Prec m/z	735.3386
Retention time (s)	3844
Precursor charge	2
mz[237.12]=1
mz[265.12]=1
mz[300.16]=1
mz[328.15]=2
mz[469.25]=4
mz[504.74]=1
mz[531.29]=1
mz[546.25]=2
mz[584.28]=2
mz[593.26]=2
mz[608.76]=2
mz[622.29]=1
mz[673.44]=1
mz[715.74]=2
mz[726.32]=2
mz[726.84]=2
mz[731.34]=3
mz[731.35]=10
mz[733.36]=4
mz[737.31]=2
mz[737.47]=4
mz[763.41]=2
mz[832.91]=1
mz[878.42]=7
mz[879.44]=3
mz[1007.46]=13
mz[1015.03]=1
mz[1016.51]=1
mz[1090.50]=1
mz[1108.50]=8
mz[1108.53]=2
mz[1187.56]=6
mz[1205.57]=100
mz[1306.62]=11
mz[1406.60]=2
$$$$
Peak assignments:
y3: 469.25
y4: 584.28
y5: 731.35
y6: 878.42
y7: 1007.46
y8: 1108.50
y9: 1205.57
y10: 1306.62
b2: 265.12
y8-H2O: 1090.50
y8-NH3++: 546.25
y9-H2O: 1187.56
a2: 237.12
parent-NH3++: 726.84
int TPT: 300.16
int PTE: 328.15
int PTEFF: 622.29
int PTEFFD: 737.31
ID: YTPTEFFDFFR
How sure: almost certain
Next best: none in contention
Modified residues: none | Bond coverage: 8 of 10 | Order taken from the database: F9-R11

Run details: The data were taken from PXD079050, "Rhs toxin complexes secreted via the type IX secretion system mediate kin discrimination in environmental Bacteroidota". Species sampled: Chryseobacterium nematophagum. Proteins were subjected to digestion with trypsin. Acquisition was done on timsTOF HT.